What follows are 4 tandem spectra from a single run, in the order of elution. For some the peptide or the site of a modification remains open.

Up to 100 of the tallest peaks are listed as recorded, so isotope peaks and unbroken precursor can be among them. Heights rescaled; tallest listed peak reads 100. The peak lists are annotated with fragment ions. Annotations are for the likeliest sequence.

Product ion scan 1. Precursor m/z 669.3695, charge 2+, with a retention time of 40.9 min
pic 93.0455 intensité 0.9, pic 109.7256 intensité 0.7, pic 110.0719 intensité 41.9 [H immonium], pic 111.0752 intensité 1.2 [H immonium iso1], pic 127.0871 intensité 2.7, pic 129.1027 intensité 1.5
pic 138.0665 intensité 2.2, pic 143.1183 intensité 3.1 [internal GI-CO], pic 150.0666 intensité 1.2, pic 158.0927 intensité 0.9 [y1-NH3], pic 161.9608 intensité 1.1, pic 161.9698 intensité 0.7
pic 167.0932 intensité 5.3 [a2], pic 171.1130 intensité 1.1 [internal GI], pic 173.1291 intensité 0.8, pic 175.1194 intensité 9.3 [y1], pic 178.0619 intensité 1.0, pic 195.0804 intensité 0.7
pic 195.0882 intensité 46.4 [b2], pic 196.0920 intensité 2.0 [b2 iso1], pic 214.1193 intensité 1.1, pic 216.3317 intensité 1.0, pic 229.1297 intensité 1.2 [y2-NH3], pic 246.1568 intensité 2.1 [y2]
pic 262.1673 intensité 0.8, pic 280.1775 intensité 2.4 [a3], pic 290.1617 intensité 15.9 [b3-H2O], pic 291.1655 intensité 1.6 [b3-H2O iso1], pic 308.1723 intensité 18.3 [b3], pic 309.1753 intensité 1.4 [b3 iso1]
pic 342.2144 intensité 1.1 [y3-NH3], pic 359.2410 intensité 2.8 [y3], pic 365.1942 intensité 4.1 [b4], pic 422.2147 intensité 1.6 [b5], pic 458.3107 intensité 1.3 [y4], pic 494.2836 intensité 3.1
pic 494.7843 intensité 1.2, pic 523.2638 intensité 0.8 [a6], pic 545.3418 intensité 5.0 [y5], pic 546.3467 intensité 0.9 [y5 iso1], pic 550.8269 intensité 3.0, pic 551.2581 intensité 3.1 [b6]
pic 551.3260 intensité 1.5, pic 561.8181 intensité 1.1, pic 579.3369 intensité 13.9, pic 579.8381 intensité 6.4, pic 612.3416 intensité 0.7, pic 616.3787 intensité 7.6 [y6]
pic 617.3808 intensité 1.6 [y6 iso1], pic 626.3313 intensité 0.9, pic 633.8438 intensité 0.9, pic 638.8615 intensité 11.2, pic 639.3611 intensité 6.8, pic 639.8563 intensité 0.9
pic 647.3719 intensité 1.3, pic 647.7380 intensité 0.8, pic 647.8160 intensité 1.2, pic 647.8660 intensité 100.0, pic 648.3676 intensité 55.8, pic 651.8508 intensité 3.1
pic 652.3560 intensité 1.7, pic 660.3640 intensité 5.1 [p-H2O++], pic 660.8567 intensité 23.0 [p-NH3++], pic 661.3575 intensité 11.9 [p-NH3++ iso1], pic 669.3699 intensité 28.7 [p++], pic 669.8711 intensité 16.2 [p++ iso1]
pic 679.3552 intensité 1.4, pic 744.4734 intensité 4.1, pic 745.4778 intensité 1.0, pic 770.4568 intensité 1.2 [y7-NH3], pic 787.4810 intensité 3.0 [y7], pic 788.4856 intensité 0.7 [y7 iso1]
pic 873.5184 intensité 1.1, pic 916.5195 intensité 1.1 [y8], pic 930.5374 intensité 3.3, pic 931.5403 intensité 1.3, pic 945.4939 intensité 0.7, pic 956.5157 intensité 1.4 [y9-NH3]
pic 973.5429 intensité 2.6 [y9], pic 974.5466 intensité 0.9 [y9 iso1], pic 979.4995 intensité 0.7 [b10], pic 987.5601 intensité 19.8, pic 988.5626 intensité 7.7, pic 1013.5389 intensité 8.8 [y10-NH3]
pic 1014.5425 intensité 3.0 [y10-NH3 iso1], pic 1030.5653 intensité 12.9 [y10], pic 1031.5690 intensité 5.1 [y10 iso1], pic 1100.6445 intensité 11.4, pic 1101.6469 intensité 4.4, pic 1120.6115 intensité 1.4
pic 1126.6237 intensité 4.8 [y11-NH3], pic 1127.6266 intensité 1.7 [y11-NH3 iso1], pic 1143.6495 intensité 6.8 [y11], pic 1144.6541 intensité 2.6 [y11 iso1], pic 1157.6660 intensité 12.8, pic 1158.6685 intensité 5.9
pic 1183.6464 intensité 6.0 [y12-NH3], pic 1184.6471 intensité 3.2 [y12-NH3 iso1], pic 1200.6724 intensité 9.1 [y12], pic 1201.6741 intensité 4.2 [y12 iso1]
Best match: HGIGGEK[Carbamyl]ASVLAR
Assignment confidence: 90%

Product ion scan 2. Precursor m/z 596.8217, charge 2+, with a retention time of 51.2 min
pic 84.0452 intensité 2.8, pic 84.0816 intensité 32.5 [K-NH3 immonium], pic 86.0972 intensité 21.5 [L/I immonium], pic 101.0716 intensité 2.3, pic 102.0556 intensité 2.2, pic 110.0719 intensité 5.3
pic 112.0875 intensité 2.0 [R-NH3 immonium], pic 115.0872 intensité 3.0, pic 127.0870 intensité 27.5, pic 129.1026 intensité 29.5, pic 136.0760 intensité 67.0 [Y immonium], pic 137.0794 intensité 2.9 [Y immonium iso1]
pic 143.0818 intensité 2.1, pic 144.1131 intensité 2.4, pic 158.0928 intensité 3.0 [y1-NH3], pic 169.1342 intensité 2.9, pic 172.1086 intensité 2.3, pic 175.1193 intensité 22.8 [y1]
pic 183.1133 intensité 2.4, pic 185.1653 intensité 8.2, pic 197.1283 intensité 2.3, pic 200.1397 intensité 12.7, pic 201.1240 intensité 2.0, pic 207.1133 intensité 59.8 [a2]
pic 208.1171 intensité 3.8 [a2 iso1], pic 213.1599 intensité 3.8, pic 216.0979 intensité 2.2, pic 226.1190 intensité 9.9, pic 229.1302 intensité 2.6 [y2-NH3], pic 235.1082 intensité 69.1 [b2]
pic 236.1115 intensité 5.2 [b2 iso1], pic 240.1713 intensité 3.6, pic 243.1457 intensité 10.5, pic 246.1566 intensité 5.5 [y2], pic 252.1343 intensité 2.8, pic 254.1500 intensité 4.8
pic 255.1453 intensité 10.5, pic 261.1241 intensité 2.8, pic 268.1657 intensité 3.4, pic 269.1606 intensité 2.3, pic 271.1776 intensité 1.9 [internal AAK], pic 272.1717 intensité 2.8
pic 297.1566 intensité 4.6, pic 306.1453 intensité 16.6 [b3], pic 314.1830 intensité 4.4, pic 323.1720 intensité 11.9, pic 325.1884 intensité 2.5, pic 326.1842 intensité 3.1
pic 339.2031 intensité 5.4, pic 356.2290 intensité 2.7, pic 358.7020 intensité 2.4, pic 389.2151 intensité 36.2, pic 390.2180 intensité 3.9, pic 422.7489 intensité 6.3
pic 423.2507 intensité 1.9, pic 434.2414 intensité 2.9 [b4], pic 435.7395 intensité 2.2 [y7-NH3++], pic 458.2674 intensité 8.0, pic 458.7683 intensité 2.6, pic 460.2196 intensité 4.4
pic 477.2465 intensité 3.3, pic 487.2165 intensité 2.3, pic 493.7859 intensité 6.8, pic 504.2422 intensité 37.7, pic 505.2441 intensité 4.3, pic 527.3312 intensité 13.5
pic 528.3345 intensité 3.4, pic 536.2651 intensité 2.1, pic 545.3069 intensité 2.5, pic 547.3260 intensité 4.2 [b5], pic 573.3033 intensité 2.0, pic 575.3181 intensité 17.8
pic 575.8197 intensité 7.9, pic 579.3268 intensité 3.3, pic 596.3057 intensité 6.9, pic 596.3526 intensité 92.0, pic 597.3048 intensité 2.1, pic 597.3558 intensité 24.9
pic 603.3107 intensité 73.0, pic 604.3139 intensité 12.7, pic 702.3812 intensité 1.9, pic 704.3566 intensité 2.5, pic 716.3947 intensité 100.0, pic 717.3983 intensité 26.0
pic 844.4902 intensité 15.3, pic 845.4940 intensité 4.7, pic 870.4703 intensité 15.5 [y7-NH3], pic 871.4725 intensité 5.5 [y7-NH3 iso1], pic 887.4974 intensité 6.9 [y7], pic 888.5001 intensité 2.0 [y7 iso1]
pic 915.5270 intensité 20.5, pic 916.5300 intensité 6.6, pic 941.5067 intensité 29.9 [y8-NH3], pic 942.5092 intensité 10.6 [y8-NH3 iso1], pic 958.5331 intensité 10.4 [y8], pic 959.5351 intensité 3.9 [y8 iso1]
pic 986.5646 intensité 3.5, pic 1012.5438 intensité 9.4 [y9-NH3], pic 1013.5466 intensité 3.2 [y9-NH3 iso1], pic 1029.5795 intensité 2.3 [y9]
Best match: YAAKLVDE[Carbamidomethyl]AR
Assignment confidence: 70%

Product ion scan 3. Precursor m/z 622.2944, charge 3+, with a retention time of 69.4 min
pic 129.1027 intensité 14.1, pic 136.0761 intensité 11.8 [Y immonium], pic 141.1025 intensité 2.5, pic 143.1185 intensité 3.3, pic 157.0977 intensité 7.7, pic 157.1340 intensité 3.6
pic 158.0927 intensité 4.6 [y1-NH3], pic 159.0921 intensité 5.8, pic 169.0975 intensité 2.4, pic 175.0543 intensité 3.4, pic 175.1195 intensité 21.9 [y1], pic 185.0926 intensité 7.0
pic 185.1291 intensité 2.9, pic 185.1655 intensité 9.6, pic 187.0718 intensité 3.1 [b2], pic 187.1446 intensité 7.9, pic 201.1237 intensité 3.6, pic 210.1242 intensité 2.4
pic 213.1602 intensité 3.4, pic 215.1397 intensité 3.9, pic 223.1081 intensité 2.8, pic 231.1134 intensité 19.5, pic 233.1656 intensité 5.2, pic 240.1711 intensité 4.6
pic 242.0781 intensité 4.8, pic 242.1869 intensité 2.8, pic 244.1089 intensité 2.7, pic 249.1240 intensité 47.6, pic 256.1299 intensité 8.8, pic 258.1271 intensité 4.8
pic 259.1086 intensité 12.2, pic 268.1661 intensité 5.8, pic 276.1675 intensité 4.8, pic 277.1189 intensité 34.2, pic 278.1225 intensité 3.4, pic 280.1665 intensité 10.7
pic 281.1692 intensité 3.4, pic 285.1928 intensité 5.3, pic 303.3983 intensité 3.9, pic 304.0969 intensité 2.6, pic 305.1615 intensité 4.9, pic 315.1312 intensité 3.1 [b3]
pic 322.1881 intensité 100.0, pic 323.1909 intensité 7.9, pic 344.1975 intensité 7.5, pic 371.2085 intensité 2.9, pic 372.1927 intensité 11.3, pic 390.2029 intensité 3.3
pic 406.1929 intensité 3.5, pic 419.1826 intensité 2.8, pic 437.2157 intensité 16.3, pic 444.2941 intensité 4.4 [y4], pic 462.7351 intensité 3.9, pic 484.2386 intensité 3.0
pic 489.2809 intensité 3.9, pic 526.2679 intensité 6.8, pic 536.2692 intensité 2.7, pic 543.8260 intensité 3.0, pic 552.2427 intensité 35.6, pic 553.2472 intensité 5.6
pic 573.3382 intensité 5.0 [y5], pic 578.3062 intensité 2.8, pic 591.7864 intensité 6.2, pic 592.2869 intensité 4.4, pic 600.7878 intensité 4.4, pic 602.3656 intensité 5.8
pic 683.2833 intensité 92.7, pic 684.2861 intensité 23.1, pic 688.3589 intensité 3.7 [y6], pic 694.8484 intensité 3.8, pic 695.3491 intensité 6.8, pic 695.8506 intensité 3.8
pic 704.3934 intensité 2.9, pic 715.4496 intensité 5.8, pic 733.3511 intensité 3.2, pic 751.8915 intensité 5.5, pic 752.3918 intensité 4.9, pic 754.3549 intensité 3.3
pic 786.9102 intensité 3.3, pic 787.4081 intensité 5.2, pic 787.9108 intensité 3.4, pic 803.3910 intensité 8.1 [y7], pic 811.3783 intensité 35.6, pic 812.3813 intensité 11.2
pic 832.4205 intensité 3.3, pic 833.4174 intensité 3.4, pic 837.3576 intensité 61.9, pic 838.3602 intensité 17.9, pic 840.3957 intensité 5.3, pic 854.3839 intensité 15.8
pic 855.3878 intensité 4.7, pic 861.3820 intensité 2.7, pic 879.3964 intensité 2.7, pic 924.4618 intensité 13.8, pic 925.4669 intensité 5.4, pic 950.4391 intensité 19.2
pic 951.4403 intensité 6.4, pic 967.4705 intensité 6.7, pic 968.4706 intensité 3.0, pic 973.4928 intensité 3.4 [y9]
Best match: GEQYYSYGLDDEGLVR isolated at M+1
Assignment confidence: 55%

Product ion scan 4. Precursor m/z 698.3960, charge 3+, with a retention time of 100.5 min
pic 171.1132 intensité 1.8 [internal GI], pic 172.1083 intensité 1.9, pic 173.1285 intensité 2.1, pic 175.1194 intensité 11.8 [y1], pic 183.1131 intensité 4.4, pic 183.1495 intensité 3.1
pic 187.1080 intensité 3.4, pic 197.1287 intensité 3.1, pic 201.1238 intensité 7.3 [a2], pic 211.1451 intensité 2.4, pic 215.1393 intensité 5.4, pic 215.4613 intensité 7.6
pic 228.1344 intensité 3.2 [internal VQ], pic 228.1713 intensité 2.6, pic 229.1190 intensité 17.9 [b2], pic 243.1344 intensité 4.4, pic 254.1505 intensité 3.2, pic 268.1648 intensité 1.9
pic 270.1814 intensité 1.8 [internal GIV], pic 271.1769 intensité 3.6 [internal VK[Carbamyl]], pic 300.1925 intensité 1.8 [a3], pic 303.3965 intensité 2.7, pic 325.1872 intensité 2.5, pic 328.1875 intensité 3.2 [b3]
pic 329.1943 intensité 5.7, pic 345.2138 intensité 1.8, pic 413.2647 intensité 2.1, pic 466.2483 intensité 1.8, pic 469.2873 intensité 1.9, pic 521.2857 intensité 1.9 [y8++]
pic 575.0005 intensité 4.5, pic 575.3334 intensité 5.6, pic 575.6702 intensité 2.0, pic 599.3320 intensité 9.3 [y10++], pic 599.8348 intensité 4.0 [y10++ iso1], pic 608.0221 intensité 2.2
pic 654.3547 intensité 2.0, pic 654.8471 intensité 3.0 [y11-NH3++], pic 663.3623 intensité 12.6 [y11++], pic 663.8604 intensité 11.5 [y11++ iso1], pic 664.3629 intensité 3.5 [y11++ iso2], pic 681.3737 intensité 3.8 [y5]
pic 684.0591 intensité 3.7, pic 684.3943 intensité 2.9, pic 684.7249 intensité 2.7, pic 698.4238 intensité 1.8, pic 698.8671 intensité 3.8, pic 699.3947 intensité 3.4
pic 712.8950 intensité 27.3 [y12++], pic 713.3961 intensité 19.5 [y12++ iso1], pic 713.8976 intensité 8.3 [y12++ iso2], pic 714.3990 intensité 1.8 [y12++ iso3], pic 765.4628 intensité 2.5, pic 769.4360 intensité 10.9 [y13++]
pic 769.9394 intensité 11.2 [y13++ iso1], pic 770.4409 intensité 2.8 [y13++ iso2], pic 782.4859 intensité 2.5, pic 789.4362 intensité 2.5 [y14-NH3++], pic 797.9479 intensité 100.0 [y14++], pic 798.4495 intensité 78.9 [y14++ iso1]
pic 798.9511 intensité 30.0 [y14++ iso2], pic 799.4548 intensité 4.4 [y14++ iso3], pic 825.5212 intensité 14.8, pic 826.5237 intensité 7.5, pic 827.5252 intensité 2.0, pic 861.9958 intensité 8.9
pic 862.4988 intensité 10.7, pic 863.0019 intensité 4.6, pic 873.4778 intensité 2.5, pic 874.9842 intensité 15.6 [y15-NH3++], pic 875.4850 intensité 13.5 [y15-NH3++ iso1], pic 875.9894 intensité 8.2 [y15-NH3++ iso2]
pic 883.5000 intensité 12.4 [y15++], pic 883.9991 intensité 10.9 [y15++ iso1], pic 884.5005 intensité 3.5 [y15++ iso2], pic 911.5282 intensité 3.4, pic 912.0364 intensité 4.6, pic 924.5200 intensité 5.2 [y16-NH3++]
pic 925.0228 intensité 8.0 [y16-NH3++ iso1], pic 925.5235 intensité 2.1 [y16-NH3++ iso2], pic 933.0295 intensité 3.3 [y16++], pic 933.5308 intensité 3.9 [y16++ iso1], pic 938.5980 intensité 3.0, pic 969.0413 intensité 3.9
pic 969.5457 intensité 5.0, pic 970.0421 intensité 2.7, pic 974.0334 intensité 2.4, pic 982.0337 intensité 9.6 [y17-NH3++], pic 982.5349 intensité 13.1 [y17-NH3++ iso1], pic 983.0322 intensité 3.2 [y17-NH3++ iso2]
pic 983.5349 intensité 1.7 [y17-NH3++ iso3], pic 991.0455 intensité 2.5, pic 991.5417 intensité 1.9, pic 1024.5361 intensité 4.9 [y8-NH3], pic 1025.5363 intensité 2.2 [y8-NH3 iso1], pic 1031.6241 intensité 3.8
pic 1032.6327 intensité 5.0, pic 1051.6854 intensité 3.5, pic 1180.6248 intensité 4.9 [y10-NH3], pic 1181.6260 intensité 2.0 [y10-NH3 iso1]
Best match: IDVK[Carbamyl]GIVQGVGFRPFVYR
Assignment confidence: 90%

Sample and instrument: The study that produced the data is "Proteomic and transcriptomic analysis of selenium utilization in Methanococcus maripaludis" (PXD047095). Taxon: Methanococcus maripaludis. Protein digestion was performed with trypsin. MS/MS on Q Exactive, fragmentation by HCD.